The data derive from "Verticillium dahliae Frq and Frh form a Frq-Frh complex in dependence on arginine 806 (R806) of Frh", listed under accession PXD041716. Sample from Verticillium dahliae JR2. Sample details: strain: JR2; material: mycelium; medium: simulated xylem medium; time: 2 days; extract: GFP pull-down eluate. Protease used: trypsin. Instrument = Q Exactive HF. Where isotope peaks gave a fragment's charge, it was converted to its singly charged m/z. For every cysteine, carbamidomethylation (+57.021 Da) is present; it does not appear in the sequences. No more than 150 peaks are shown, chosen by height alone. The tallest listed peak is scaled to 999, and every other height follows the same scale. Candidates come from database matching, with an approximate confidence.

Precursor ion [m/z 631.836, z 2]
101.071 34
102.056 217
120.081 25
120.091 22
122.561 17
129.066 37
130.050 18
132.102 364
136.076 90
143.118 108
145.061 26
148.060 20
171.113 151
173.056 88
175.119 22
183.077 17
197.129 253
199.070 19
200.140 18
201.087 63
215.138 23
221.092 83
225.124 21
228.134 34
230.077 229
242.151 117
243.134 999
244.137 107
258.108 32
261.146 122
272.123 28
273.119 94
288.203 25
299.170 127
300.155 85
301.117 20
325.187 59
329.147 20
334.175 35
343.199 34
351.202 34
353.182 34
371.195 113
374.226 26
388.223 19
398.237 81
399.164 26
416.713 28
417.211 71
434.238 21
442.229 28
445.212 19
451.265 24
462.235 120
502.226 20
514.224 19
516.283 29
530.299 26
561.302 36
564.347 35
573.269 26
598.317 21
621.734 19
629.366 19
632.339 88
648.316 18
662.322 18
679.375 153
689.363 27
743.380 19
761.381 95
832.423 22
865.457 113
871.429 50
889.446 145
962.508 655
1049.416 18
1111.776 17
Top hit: YGLQVAEAGLEL, probability 99%
Elemental formula: C57H91N13O19 | Theoretical neutral mass: 1261.6554 Da | Bond coverage: 9 of 11 | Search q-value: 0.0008 | Source protein: Argininosuccinate synthase (BJF96_g8571, A0A2J8D106) | Precursor neutral mass: 1261.657 Da | Residues the ladder does not order: Y1-G2, A6-E7
Assignments:
* 243.134 = y(2)-H2O
* 132.102 = y(1)
* 102.056 = imm E
* 889.446 = b(9)
* 299.170 = internal GLQ
* 261.146 = y(2)
* 462.235 = b(4)
* 242.151 = internal AGL
* 371.195 = internal VAEA
* 244.137 = y(2)-H2O 13C
* 761.381 = b(7)
* 136.076 = imm Y
* 300.155 = internal VAE
* 221.092 = b(2)
* 398.237 = internal GLQV
* 871.429 = b(9)-H2O
* 561.302 = b(5)
* 334.175 = b(3)
* 101.071 = imm Q
* 258.108 = internal EAG
* 272.123 = internal AEA
* 374.226 = y(3)
* 832.423 = b(8)
* 434.238 = a(4)
* 329.147 = internal AEAG
* 743.380 = b(7)-H2O
* 445.212 = b(4)-NH3